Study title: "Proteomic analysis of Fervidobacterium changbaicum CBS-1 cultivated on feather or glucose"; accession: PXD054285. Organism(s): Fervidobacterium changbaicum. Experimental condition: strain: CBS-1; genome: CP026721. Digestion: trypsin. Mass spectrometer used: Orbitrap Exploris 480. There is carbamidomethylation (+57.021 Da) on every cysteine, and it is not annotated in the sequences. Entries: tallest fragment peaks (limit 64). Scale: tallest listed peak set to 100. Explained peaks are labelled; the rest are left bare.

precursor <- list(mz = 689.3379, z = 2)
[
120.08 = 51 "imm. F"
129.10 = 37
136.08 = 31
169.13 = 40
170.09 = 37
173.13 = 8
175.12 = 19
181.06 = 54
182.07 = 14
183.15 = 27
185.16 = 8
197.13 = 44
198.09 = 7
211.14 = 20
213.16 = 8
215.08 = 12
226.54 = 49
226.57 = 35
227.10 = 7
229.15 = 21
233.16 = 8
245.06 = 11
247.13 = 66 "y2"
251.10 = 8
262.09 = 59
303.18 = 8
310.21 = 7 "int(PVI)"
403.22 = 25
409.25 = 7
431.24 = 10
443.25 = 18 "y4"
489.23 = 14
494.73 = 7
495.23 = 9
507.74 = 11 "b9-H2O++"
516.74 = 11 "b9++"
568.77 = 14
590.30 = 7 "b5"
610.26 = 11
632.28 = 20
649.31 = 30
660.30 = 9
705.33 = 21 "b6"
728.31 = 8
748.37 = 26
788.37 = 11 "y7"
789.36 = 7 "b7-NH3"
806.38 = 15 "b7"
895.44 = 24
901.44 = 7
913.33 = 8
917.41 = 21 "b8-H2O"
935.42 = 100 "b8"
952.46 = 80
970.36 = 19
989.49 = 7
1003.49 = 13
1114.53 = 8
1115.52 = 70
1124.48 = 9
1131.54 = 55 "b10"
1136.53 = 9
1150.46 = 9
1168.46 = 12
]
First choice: AGFKWDTEPVID - near certain
Modifications: none | Formula: C64H92N14O20 | Theoretical neutral mass: 1376.6612 Da | Mass error: +0.0 ppm | Intensity explained: 28% | Measured neutral mass: 1376.661 Da | Cleavage: one end was not made by the enzyme | Order taken from the database: A1-W5, I11-D12